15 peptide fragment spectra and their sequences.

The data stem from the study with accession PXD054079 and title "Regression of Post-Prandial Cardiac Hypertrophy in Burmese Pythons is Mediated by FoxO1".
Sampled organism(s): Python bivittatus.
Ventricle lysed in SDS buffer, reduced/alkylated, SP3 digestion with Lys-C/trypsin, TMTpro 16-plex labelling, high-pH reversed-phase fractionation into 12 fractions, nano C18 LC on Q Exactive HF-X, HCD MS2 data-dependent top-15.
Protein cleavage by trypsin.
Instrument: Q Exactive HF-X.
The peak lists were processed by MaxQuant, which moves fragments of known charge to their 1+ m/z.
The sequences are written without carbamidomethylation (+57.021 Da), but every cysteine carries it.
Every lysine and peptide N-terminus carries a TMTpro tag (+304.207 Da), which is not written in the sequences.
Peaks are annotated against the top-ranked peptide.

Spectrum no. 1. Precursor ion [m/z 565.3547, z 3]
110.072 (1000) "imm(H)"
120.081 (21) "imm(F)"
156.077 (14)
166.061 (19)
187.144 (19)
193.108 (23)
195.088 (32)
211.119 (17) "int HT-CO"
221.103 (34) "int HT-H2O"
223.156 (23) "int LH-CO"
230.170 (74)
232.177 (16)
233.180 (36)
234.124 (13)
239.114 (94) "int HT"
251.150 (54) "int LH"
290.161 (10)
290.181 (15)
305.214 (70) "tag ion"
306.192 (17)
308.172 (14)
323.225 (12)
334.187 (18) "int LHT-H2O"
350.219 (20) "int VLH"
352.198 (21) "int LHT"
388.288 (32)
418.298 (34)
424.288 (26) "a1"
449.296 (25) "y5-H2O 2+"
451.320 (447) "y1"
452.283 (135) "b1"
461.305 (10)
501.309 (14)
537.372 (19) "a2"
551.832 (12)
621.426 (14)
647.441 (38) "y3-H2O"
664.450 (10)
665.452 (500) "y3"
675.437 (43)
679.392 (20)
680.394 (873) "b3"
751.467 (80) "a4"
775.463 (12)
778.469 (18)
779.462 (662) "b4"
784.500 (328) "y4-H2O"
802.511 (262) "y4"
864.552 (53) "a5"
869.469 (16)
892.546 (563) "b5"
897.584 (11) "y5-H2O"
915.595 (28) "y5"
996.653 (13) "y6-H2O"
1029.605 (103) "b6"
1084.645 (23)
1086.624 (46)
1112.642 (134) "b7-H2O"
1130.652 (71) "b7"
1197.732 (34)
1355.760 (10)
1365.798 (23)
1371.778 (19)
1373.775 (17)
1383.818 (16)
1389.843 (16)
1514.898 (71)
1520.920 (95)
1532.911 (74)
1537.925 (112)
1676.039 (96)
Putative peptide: FLDVLHTIK
Assignment confidence: 99%

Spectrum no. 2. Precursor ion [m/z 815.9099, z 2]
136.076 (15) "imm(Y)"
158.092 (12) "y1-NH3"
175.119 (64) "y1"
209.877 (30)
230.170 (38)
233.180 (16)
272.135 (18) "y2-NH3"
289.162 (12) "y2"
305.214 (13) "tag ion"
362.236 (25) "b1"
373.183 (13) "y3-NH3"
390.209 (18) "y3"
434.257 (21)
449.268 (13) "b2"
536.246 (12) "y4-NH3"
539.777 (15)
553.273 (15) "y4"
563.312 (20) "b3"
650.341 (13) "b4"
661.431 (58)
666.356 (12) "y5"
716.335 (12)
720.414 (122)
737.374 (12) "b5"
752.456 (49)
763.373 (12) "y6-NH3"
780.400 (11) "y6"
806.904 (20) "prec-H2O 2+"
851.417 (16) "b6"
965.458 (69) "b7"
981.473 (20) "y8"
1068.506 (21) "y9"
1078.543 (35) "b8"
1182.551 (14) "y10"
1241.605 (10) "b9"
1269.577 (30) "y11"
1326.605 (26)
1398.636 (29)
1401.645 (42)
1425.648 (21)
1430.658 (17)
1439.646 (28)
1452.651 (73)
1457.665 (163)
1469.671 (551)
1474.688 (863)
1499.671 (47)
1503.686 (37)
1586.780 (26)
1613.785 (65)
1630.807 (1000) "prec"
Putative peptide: GSNSSNNLYTNR
Assignment confidence: 90%

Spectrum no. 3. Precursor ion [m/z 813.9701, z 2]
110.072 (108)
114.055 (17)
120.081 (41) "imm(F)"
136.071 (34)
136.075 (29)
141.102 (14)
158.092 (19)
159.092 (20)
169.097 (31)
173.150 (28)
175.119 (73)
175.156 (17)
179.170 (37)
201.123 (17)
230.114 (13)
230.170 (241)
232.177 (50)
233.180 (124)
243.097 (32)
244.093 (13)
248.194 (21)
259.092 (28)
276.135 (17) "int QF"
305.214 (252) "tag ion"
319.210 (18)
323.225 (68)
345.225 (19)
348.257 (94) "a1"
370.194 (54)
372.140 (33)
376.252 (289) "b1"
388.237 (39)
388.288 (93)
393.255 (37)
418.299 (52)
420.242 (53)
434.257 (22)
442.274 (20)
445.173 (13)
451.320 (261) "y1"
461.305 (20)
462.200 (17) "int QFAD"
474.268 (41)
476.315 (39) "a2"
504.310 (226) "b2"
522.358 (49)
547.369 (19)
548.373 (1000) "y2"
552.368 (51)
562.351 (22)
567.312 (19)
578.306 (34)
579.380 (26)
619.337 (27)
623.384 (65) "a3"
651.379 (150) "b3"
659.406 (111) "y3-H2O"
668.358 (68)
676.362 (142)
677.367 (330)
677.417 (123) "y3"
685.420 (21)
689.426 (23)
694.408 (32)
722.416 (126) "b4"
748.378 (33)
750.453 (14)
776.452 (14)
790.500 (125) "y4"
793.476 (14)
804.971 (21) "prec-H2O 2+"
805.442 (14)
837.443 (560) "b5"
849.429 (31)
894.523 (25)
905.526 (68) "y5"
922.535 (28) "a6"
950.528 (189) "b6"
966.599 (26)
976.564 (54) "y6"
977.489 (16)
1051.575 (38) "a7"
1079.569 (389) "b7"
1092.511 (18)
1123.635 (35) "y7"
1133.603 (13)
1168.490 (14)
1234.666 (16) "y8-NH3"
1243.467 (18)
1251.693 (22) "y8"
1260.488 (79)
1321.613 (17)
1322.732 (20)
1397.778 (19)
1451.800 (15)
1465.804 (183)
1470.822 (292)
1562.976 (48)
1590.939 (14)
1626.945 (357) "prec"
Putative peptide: AQFADIEPK
Assignment confidence: 99%

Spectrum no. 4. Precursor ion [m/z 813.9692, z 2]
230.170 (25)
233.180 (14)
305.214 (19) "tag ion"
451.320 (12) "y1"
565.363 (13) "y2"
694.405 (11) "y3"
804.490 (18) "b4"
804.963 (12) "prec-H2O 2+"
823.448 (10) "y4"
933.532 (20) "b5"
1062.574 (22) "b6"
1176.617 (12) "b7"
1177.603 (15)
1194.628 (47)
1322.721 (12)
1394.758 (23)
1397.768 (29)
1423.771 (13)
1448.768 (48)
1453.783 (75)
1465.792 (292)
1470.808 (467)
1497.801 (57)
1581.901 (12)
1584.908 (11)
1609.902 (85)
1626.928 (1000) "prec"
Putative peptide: TRIEEENK
Assignment confidence: 90%

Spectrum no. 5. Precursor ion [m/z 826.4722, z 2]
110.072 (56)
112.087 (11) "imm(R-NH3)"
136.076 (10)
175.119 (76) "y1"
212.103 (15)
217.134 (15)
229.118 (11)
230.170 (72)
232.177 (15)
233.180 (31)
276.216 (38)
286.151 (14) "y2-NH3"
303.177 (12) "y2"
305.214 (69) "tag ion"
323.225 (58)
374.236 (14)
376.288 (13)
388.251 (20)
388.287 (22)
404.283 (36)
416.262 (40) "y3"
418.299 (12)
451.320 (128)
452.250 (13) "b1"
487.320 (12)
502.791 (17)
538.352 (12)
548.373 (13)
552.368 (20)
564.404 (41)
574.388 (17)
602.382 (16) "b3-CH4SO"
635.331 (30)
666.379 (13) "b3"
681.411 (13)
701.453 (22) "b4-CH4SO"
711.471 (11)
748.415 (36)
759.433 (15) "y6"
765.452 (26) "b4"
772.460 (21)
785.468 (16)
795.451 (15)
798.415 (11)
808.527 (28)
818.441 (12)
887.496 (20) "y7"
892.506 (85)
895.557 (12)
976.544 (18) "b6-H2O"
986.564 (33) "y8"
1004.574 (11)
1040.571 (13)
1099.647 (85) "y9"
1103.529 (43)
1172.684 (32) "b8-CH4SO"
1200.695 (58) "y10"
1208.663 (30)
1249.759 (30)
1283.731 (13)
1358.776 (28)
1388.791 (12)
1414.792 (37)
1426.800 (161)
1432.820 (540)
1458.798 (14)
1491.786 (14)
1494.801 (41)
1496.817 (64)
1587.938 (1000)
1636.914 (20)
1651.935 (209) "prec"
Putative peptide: M[Oxidation]TLVQTLEIQR
Assignment confidence: 90%

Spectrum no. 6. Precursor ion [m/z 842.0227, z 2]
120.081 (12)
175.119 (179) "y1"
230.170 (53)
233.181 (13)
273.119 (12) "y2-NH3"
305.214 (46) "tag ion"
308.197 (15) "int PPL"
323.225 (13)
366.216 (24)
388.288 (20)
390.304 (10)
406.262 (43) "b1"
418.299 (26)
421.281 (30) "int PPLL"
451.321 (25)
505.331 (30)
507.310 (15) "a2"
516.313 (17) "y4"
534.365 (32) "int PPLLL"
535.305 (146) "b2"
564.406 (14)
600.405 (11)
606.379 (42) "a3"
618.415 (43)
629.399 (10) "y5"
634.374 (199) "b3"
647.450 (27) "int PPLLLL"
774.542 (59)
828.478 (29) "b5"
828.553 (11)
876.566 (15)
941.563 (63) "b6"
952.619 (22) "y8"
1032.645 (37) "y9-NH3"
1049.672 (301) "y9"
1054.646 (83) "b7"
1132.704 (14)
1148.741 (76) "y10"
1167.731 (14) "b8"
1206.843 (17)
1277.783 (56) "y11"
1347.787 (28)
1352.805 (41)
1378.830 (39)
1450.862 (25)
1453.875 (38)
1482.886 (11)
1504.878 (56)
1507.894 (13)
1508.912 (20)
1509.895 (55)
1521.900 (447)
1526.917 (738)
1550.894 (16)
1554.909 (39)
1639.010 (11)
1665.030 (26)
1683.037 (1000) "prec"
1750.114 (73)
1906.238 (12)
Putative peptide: TEVPPLLLLLDR
Assignment confidence: 99%

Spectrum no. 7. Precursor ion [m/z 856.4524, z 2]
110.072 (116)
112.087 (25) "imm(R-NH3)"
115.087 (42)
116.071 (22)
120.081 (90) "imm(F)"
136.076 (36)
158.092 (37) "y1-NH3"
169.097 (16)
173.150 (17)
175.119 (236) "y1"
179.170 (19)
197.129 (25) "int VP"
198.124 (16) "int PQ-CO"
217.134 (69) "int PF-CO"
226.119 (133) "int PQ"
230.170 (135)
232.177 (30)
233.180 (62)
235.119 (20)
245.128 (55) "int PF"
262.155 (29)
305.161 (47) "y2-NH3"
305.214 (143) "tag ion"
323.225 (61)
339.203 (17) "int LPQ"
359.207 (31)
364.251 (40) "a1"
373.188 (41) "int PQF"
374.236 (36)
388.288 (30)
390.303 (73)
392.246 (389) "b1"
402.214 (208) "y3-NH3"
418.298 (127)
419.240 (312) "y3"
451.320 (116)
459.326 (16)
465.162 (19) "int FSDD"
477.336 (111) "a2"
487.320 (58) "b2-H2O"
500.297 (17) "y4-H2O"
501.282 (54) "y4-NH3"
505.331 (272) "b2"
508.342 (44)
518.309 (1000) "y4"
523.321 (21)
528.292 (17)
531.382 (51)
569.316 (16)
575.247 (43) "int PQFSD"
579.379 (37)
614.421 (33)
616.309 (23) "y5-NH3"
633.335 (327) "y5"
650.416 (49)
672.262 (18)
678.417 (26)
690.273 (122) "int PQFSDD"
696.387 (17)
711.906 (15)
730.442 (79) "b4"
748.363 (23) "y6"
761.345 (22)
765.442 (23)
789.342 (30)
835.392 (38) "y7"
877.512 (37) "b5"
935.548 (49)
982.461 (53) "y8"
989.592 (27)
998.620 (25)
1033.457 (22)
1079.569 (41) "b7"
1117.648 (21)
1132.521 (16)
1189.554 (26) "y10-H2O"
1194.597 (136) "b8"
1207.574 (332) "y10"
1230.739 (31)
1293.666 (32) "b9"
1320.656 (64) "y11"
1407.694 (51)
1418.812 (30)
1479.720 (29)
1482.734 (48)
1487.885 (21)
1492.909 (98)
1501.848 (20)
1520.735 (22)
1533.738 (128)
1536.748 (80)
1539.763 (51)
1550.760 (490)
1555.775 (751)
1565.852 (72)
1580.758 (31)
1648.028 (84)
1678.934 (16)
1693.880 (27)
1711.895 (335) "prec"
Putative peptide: SLPQFSDDVPFR
Assignment confidence: 99%

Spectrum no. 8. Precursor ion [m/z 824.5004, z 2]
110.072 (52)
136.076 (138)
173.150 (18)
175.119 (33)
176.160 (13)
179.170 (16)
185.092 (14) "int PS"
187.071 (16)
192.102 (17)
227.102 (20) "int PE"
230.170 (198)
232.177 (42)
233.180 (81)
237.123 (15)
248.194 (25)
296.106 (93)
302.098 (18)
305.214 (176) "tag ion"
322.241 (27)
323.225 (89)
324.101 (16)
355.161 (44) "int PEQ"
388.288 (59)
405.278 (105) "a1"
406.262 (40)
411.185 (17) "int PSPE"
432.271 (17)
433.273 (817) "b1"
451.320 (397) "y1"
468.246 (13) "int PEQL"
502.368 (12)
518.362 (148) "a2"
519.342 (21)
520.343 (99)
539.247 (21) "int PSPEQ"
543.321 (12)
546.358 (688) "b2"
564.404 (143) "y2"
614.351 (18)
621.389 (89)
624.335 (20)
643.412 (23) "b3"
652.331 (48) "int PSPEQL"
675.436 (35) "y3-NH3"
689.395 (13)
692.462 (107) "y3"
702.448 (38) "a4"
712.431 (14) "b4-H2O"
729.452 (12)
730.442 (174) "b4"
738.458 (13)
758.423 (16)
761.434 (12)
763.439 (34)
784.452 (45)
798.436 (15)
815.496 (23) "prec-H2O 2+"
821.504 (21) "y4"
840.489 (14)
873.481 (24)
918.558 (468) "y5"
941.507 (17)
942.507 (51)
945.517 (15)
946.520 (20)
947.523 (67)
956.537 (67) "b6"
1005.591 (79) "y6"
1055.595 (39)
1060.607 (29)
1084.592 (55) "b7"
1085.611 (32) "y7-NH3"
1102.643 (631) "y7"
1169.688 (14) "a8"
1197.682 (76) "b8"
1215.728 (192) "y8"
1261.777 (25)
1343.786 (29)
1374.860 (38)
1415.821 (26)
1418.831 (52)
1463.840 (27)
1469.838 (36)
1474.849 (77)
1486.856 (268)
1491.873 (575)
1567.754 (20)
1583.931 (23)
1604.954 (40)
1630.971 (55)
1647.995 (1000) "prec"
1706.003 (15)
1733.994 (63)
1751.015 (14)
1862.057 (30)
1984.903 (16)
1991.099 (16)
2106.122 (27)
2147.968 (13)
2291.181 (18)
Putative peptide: QLPSPEQLK
Assignment confidence: 99%

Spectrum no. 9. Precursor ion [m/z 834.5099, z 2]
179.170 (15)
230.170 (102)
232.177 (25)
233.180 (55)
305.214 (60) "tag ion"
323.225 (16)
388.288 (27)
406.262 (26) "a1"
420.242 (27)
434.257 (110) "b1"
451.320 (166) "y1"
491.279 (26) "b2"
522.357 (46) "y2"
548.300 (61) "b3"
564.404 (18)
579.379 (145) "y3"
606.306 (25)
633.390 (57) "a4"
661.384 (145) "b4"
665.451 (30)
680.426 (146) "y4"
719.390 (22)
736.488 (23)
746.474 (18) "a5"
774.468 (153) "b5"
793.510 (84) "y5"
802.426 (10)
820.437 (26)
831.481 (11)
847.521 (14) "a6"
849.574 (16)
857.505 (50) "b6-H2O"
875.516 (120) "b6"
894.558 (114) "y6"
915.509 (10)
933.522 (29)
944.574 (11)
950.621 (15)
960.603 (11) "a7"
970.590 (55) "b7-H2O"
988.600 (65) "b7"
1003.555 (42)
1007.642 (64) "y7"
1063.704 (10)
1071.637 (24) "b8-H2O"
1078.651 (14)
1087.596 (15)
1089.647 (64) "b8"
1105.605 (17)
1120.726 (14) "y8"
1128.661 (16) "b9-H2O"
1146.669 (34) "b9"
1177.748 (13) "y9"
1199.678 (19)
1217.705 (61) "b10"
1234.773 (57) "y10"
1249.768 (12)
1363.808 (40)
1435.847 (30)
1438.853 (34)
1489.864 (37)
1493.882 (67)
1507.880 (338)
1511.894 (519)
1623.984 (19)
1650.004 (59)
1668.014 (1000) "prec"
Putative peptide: EGGLLTLTGAK
Assignment confidence: 99%

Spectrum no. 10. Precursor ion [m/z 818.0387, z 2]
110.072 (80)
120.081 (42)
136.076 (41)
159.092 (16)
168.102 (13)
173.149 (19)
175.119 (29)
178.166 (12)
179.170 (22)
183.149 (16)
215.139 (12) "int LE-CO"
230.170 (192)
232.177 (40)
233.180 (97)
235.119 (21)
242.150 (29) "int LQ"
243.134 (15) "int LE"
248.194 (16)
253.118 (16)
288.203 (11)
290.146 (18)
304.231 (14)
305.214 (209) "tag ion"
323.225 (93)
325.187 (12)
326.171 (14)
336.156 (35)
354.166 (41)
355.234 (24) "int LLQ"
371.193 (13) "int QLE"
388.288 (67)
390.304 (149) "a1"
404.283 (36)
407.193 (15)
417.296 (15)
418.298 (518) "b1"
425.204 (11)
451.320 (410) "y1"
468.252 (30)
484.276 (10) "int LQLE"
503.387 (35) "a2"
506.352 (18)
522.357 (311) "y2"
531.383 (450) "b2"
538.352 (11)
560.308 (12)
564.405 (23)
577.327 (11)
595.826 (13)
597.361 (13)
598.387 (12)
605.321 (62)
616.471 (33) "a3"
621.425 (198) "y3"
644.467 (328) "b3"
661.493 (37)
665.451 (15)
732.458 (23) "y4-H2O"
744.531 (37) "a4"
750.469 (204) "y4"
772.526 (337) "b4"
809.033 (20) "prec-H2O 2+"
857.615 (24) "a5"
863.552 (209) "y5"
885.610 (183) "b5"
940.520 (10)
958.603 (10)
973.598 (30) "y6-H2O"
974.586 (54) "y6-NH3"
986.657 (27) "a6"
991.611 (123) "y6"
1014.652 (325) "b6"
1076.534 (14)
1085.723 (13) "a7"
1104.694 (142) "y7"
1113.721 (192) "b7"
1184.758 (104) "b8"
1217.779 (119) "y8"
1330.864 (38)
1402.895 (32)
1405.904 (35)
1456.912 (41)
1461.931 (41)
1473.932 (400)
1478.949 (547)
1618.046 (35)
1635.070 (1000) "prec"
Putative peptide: LLLQLEVAK
Assignment confidence: 99%

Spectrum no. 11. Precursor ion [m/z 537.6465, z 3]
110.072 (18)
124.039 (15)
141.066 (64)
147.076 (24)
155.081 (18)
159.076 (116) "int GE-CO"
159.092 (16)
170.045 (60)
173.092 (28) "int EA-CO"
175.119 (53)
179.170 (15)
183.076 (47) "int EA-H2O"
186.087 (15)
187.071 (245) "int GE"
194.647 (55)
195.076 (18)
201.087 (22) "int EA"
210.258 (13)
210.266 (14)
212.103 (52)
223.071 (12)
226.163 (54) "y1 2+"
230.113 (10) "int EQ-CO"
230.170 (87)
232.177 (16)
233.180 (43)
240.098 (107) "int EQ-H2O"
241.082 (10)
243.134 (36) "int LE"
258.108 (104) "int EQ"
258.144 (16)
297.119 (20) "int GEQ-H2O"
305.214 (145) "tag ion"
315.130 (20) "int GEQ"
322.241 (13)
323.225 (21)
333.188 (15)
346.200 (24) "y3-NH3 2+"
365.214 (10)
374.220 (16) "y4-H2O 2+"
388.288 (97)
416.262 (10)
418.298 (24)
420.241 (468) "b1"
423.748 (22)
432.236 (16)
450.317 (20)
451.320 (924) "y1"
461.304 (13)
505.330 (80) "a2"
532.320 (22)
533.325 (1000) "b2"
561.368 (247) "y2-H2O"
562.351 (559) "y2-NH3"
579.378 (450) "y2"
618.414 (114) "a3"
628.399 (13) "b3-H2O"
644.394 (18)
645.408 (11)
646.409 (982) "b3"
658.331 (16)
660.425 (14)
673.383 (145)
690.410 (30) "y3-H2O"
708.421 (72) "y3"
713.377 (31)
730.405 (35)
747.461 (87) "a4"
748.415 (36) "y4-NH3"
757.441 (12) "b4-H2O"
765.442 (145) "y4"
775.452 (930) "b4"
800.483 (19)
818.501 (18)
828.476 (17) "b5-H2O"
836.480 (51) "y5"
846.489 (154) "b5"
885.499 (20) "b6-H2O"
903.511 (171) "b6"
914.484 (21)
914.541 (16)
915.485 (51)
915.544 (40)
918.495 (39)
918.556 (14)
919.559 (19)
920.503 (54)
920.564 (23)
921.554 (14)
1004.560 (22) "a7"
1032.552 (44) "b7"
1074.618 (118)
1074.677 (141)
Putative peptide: DLLEAGEQK
Assignment confidence: 99%

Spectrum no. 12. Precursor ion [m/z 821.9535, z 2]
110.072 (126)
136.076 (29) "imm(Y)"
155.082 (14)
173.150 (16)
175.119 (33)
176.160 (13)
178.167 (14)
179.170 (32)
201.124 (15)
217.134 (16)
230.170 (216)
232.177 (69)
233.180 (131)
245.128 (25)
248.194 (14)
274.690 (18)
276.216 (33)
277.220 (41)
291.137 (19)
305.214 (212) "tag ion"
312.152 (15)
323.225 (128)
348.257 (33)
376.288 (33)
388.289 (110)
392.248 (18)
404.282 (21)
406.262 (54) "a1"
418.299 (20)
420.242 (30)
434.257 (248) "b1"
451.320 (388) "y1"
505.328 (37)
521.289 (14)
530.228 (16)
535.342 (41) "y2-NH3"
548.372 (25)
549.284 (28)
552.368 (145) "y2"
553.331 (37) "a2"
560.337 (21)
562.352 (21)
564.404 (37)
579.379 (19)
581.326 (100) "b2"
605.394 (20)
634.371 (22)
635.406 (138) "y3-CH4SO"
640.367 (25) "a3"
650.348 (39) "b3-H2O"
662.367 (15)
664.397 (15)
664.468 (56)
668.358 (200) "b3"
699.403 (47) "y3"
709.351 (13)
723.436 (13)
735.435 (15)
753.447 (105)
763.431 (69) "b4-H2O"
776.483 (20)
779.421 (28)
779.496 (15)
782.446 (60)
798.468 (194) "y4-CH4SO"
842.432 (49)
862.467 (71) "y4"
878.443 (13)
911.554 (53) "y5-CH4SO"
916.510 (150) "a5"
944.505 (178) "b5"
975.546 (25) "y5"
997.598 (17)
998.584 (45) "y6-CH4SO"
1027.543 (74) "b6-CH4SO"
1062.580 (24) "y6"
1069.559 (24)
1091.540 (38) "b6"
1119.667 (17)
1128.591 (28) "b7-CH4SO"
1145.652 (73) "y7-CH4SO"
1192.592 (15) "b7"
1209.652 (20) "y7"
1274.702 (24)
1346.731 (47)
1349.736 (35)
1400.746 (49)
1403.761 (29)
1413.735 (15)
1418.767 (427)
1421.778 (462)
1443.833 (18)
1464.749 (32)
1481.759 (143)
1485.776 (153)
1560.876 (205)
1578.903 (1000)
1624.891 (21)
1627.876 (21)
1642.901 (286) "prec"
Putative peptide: EFSIYM[Oxidation]TK
Assignment confidence: 99%

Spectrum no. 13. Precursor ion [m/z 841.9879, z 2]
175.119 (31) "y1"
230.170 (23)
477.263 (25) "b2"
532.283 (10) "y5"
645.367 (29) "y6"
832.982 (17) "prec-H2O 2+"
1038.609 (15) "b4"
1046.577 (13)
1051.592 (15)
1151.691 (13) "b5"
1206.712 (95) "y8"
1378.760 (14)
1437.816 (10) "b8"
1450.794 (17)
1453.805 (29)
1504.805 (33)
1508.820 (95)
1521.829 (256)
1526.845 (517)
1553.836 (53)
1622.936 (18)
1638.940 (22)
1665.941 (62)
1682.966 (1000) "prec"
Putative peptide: GDKELANTAR
Assignment confidence: 90%

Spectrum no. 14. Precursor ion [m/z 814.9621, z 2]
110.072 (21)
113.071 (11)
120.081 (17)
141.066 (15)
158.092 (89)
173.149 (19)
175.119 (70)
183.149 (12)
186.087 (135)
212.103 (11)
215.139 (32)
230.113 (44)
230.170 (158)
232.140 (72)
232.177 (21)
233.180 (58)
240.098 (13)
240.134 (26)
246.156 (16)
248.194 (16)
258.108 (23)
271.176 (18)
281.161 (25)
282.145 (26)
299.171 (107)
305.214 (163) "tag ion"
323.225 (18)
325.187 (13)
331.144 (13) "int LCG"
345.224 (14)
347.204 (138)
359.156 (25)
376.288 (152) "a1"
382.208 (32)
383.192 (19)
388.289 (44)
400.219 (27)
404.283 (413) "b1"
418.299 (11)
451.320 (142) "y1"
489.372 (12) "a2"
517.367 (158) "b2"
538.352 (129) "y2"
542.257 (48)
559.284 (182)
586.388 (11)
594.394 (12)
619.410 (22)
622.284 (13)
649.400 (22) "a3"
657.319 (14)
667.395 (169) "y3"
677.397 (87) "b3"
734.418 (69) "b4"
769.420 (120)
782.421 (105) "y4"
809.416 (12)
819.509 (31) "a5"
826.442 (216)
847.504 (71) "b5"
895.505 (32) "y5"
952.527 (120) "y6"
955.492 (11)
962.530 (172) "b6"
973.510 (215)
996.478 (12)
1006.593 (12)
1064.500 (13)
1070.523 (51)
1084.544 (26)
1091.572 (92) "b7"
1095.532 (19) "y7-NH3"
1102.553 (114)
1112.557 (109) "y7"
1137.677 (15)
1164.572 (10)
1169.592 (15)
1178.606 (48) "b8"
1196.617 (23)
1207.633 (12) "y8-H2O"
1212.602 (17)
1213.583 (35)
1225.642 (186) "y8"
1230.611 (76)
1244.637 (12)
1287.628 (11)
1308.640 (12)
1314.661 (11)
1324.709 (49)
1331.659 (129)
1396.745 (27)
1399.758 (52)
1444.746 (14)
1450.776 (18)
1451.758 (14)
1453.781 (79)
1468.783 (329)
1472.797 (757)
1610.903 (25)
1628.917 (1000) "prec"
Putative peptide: VLCGLDESK
Assignment confidence: 99%

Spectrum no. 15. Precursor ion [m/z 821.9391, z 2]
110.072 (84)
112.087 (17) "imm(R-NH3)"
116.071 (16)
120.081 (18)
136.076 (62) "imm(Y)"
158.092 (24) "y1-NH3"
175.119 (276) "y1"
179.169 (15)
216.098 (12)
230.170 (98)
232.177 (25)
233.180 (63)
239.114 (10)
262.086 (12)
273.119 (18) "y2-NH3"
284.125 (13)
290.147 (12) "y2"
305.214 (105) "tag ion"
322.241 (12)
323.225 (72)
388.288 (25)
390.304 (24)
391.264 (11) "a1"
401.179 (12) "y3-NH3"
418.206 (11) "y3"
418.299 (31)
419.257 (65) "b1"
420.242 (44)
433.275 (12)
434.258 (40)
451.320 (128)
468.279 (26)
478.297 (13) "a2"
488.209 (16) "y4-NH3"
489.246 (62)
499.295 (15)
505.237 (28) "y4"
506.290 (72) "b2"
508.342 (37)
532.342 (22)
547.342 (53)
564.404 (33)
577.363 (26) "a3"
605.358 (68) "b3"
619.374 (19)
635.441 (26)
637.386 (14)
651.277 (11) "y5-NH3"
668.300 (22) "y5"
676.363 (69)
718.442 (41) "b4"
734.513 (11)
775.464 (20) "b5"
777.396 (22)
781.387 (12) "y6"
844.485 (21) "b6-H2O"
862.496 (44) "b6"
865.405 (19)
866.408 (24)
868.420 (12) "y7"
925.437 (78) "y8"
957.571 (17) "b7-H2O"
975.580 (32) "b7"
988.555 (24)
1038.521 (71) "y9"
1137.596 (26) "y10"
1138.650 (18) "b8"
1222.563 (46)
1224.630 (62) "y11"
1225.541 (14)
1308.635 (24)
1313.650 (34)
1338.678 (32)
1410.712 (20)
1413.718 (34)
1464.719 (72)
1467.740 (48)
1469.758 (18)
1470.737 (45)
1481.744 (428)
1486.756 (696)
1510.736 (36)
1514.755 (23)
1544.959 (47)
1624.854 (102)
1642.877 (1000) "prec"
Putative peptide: NSVLGSLYSQDR
Assignment confidence: 99%